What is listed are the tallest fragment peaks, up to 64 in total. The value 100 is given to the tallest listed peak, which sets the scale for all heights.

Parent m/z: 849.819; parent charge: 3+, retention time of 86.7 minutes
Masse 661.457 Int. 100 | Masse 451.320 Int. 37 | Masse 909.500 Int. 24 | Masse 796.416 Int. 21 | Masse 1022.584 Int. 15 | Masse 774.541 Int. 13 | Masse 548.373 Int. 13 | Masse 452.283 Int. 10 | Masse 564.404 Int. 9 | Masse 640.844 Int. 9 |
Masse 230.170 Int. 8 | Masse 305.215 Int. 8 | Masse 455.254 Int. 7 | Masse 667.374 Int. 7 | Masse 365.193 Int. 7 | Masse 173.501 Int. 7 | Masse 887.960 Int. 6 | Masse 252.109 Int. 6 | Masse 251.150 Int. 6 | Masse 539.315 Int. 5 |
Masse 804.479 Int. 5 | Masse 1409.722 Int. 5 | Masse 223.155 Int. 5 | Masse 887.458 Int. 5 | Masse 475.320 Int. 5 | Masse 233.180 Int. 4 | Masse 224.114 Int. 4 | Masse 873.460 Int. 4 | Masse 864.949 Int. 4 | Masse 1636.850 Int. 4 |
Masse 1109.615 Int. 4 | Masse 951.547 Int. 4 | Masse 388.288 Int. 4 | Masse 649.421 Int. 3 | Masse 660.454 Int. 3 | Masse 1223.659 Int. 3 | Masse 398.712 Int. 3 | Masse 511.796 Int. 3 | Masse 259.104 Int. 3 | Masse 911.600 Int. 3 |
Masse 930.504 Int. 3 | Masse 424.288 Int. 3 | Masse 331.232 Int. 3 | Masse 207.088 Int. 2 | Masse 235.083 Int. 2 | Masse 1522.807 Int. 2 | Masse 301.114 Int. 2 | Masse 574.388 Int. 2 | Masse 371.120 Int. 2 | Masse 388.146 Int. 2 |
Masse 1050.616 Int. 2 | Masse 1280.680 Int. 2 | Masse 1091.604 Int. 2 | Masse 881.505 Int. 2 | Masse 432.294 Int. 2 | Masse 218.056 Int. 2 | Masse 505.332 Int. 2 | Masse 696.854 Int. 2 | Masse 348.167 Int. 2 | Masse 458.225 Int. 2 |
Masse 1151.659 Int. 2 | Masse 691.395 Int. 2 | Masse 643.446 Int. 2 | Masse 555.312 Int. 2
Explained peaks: 451.320: y1+ +K(tmtpro); 564.404: y2+ +L; 661.457: y3+ +P; 331.232: y3++; 774.541: y4+ +L; 911.600: y5+ +H; 452.283: b1+ +(tmtpro)-F; 539.315: b2+ +S; 667.374: b3+ +Q; 796.416: b4+ +E; 909.500: b5+ +L; 1022.584: b6+ +L; 1109.615: b7+ +S; 1223.659: b8+ +N; 1280.680: b9+ +G; 1409.722: b10+ +E; 1522.807: b11+ +L; 1636.850: b12+ +N; 887.458: b13++ +H; 643.446: y3-H2O+; 1091.604: b7-H2O+; 424.288: a1+; 881.505: a5+; 223.155: HL-CO internal; 224.114: NH-CO internal; 251.150: HL internal; 252.109: NH internal; 259.104: SNG internal; 301.114: NGE internal; 365.193: LNH internal; 388.146: SNGE internal; 458.225: SQEL internal; 305.215: whole tag; 887.960: b13++ isotope
Best hit: (tmtpro)-FSQELLSNGELNHLPLK(tmtpro)
Estimated confidence: confident, 99%
Next best: none close
Formula: C103[13C]14H189N25[15N]4O33 | Matched intensity: 74% | Bonds covered: 16 of 16 | Organism: Rattus norvegicus

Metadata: Organism of origin: Rattus norvegicus. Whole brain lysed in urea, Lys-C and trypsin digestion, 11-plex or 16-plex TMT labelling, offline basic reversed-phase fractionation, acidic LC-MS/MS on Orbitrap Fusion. Recorded for this sample: material: whole brain. Proteins were subjected to digestion with trypsin. How were the spectra acquired? On Orbitrap Fusion, using HCD.